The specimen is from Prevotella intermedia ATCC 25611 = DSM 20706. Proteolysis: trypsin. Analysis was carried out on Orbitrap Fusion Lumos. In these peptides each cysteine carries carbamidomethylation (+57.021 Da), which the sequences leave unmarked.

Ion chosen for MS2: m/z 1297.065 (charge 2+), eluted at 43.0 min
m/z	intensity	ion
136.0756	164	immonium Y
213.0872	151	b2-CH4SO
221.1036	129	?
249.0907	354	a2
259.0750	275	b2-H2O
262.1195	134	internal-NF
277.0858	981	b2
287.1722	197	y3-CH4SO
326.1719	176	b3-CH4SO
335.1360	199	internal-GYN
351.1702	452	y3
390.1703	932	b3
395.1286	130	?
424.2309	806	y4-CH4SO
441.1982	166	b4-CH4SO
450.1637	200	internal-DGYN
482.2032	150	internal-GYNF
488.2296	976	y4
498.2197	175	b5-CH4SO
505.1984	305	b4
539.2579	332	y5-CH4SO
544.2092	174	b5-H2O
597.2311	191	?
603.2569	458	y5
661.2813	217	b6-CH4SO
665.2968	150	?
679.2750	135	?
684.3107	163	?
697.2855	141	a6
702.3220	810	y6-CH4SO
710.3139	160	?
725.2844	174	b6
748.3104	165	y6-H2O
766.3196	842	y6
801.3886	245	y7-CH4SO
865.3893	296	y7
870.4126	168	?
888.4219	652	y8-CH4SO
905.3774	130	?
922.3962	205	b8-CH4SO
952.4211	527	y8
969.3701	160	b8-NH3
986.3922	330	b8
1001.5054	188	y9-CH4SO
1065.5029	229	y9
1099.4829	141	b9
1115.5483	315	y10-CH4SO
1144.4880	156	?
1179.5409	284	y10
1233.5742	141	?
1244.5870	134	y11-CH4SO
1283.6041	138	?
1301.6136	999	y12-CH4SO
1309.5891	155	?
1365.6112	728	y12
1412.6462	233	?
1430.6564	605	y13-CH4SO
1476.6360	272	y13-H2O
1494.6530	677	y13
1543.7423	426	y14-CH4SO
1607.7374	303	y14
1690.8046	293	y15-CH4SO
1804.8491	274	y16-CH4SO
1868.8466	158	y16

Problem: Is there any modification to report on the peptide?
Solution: Yes; oxidation on M1 and oxidation on M20.

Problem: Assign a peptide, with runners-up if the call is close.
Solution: M(+15.99)ELDGYNFIEGENLSVYDHM(+15.99)GK (99%)

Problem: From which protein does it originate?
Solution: Elongation factor Ts (tsf, A0A0S3UL75), residues 136 to 157.